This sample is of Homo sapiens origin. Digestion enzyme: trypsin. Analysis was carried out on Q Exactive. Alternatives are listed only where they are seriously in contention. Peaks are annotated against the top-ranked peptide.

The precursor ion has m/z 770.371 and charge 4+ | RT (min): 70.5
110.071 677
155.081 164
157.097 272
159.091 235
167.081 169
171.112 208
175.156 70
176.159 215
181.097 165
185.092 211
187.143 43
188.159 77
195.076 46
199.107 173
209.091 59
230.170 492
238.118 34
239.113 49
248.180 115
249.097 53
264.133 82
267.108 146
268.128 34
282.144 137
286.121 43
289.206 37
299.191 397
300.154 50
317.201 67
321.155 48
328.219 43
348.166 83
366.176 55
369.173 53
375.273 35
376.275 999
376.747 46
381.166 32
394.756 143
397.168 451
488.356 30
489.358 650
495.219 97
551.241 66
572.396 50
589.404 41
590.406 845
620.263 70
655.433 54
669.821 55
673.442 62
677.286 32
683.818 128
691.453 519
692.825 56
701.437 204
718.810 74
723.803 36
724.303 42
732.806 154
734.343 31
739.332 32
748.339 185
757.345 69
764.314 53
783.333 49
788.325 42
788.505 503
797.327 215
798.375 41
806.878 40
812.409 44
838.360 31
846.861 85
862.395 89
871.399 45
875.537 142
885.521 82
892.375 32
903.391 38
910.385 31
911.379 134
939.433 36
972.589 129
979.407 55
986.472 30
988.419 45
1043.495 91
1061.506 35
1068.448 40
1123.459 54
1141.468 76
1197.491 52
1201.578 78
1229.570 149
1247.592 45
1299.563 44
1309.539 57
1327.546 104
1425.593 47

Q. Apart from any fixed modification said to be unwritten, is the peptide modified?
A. Yep: a TMT 6/10/11-plex tag on the N-terminus, phosphorylation on S1 and a TMT 6/10/11-plex tag on K25.

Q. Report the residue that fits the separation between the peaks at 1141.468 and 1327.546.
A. A gap of 186.078 fits tryptophan (W), residue mass 186.079.

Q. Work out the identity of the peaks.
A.
mz,ion
376.275,y1
489.358,y2
590.406,y3
691.453,y4
788.505,y5
394.756,y5 2+
875.537,y6
972.589,y7
397.168,b1
551.241,b3
910.385,b7
1141.468,b10
1327.546,b11
732.806,b12 2+
797.327,b13 2+
846.861,b14 2+
911.379,b15 2+
988.419,b17 2+
572.396,y3-H2O
673.442,y4-H2O
620.263,b4-H2O
677.286,b5-H2O
764.314,b6-H2O
812.409,b7-H3PO4
892.375,b7-H2O
979.407,b8-H2O
986.472,b9-H3PO4
1043.495,b10-H3PO4
1123.459,b10-H2O
1229.570,b11-H3PO4
1309.539,b11-H2O
683.818,b12-H3PO4 2+
723.803,b12-H2O 2+
748.339,b13-H3PO4 2+
788.325,b13-H2O 2+
862.395,b15-H3PO4 2+
939.433,b17-H3PO4 2+
369.173,a1
155.081,internal PG
157.097,internal PS-CO
167.081,internal PS-H2O
171.112,internal PT-CO
181.097,internal PT-H2O
185.092,internal PS
199.107,internal PT
239.113,internal HE-CO
249.097,internal HE-H2O
264.133,internal PSP-H2O
267.108,internal HE
282.144,internal PSP
286.121,internal PGM
300.154,internal PTT
348.166,internal HEV-H2O
366.176,internal HEV
381.166,internal GWH
495.219,internal HEVE
110.071,H immonium
159.091,W immonium
230.170,tag ion
724.303,b12-H2O 2+ isotope

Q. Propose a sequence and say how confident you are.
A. (tmt)-S(ph)PGSGSQSSGWHEVEPGMPSPTTLK(tmt)
Certainty: 99%